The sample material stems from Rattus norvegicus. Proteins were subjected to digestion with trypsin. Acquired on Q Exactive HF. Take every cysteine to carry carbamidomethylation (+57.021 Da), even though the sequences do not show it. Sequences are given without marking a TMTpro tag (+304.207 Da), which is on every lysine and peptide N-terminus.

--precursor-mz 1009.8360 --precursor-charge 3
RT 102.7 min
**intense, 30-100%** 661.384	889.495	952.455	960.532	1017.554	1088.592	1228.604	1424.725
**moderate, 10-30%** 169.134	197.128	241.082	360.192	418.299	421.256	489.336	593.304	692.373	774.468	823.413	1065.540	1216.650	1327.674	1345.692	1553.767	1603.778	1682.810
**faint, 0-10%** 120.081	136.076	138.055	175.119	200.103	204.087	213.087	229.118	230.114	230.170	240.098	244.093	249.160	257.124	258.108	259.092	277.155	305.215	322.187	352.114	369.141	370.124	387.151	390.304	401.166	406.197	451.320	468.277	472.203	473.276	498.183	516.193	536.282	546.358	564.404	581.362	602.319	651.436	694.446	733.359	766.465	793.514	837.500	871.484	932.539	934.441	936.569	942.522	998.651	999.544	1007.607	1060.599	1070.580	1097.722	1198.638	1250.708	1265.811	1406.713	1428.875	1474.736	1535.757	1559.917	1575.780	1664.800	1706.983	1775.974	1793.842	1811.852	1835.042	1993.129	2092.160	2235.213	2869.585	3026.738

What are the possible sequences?
IAGDLDAGAQEEEPVYIEMVGDVFR (very strong)

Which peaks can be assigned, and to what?
120.081  immonium F
136.076  immonium Y
169.134  internal-PV-CO
175.119  y1
197.128  internal-PV
200.103  internal-AQ
229.118  internal-DL
230.114  internal-QE-CO
240.098  internal-QE-H2O
241.082  internal-EE-H2O
244.093  internal-AGD
249.160  internal-YI-CO
257.124  internal-GAQ
258.108  internal-QE
259.092  internal-EE
277.155  internal-YI
305.215  intact tag
322.187  y2
360.192  internal-PVY
369.141  internal-QEE-H2O
387.151  internal-QEE
390.304  a1
401.166  internal-GDLD
406.197  internal-YIE
418.299  b1
421.256  y3
473.276  internal-PVYI
489.336  b2
516.193  internal-QEEE
536.282  y4
546.358  b3
593.304  y5
602.319  internal-PVYIE
661.384  b4
692.373  y6
733.359  internal-PVYIEM
774.468  b5
823.413  y7
871.484  b6-H2O
889.495  b6
932.539  a7
934.441  y8-H2O
942.522  b7-H2O
952.455  y8
960.532  b7
999.544  b8-H2O
1017.554  b8
1060.599  a9
1065.540  y9
1070.580  b9-H2O
1088.592  b9
1198.638  b10-H2O
1216.650  b10
1228.604  y10
1327.674  y11
1345.692  b11
1406.713  y12-H2O
1424.725  y12
1474.736  b12
1535.757  y13-H2O
1553.767  y13
1575.780  a13
1603.778  b13
1664.800  y14-H2O
1682.810  y14
1793.842  y15-H2O
1811.852  y15

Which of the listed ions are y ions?
y1, y2, y3, y4, y5, y6, y7, y8, y9, y10, y11, y12, y13, y14 and y15.

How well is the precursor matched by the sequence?
The computed m/z is 1009.8362; the error is therefore -0.2 ppm.